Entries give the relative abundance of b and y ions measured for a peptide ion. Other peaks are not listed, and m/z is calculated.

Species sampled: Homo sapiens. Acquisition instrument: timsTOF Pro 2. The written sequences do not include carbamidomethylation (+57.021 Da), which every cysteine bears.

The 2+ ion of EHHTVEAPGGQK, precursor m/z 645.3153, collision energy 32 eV
<267.109, 999>[b_2] <486.267, 273>[y_5] <686.347, 662>[y_7] <785.415, 683>[y_8] <804.363, 315>[b_7]
<886.463, 536>[y_9] <1023.522, 473>[y_10]

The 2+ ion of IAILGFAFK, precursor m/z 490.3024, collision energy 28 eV
<294.181, 518>[y_2] <298.213, 182>[b_3] <365.218, 526>[y_3] <512.287, 332>[y_4] <569.308, 865>[y_5]
<682.392, 878>[y_6] <686.424, 315>[b_7] <795.476, 999>[y_7] <833.492, 263>[b_8] <866.513, 396>[y_8]

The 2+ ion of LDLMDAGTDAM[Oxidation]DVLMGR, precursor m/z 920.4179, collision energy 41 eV
<342.202, 999>[b_3] <363.181, 376>[y_3] <473.243, 109>[b_4] <476.265, 356>[y_4] <575.333, 307>[y_5]
<588.270, 939>[b_5] <659.307, 564>[b_6] <690.360, 534>[y_6] <817.376, 544>[b_8] <908.433, 633>[y_8]
<932.403, 119>[b_9] <1023.460, 752>[y_9] <1124.507, 99>[y_10] <1181.529, 228>[y_11] <1252.566, 455>[y_12]

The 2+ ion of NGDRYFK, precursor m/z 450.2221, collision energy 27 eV
<294.181, 564>[y_2] <443.200, 306>[b_4] <457.245, 999>[y_3] <606.263, 768>[b_5] <613.346, 686>[y_4]
<728.373, 285>[y_5] <753.331, 700>[b_6] <785.394, 632>[y_6]

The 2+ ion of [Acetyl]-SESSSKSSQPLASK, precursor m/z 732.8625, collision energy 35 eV
<234.145, 626>[y_2] <259.092, 530>[b_2] <305.182, 867>[y_3] <418.266, 759>[y_4] <515.319, 879>[y_5]
<520.189, 795>[b_5] <643.377, 999>[y_6] <730.409, 782>[y_7] <735.316, 722>[b_7] <817.441, 939>[y_8]
<822.348, 554>[b_8] <945.536, 265>[y_9] <950.406, 782>[b_9] <1032.568, 505>[y_10] <1047.459, 156>[b_10]
<1119.600, 505>[y_11] <1160.543, 120>[b_11] <1206.632, 337>[y_12] <1231.580, 493>[b_12] <1318.612, 361>[b_13]

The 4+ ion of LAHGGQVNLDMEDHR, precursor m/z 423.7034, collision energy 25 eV
<278.627, 288>[y_4(2+)] <312.178, 384>[y_2] <322.187, 175>[b_3] <344.148, 214>[y_5(2+)] <379.209, 292>[b_4]
<401.661, 196>[y_6(2+)] <427.205, 279>[y_3] <436.230, 419>[b_5] <445.746, 275>[b_9(2+)] <458.203, 253>[y_7(2+)]
<515.225, 576>[y_8(2+)] <556.247, 816>[y_4] <564.289, 545>[b_6] <564.759, 236>[y_9(2+)] <633.301, 201>[b_12(2+)]
<663.357, 319>[b_7] <687.288, 593>[y_5] <777.400, 236>[b_8] <802.315, 999>[y_6] <915.399, 126>[y_7]
<1029.442, 153>[y_8] <1380.621, 44>[b_13]

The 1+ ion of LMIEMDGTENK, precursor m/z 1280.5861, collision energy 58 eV
<245.132, 717>[b_2] <358.216, 494>[b_3] <390.198, 686>[y_3] <487.258, 737>[b_4] <491.246, 323>[y_4]
<548.267, 999>[y_5] <618.299, 232>[b_5] <663.294, 535>[y_6] <733.326, 555>[b_6] <794.335, 686>[y_7]
<891.395, 585>[b_8] <923.378, 222>[y_8] <1020.438, 535>[b_9] <1036.462, 555>[y_9] <1167.502, 272>[y_10]